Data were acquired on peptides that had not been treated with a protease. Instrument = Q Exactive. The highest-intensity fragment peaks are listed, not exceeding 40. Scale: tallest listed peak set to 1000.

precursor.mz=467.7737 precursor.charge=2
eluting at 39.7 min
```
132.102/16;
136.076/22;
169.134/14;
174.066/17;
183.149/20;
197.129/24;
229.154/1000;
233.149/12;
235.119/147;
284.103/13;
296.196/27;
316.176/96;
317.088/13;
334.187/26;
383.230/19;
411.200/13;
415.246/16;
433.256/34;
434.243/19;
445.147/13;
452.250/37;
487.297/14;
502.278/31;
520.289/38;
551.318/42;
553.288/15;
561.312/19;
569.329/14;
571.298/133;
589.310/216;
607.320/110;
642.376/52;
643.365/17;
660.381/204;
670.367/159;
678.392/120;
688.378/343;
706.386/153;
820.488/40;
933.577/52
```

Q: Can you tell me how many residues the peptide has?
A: The peptide is 9 residues long.

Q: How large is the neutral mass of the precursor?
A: The m/z less the proton mass (1.00728), all multiplied by 2, is 933.533 Da.

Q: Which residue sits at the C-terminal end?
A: L/I, that is, leucine or isoleucine.

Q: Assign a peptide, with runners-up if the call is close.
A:
* HPVVSSVPL (firm)

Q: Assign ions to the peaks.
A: {"229.15": "y2+", "688.38": "b7-H2O+", "589.31": "b6-H2O+", "706.39": "b7+", "235.12": "b2+", "678.39": "a7+", "607.32": "b6+", "316.18": "b3-H2O+", "520.29": "b5+", "433.26": "b4+", "296.20": "int PVV", "334.19": "b3+", "197.13": "int PV", "383.23": "int PVVS", "415.25": "b4-H2O+", "132.10": "y1+", "169.13": "int PV-CO", "569.33": "int PVVSSV"}

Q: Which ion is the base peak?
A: m/z 229.154 is due to y2+, that is, the last 2 residues (PL), charge 1+.

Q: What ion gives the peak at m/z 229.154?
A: That's y2+ at m/z 229.154, in other words the last 2 residues (PL), charge 1+.

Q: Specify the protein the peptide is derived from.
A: Homeobox protein HMX3 (HMX3, A6NHT5), residues 345 to 353.

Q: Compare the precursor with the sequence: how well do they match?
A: Computed m/z 467.7715, giving +4.8 ppm error.